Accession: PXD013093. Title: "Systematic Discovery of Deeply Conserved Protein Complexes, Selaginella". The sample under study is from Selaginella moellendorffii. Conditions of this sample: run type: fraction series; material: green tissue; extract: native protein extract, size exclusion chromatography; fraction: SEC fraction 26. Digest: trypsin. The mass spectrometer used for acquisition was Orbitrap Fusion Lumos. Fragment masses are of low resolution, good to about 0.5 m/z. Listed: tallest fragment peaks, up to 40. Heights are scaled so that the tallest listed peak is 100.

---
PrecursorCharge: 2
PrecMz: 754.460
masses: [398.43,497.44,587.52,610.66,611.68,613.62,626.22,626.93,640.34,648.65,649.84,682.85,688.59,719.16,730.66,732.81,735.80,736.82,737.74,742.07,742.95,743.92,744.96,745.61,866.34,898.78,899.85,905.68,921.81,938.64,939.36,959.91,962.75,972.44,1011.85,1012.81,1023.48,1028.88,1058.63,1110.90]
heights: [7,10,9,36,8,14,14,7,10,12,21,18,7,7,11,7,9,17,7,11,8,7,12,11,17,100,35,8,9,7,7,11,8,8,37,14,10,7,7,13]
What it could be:
  VGIQVLPLTPITEK | highly likely
Monoisotopic mass: 1506.9021 Da; Share of listed intensity explained: 51%; Bonds covered: 5 of 13; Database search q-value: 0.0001; Measured neutral mass: 1506.905 Da; Stretches of unproven order: V1-Q4, P7-L8, P10-K14
Annotated peaks: {"398.43": "b4", "497.44": "b5", "587.52": "y5", "610.66": "b6", "611.68": "b6+i", "688.59": "y6", "745.61": "prec-H2O(2+)", "898.78": "y8", "899.85": "y8+i", "921.81": "b9", "1011.85": "y9", "1012.81": "y9+i", "1110.90": "y10"}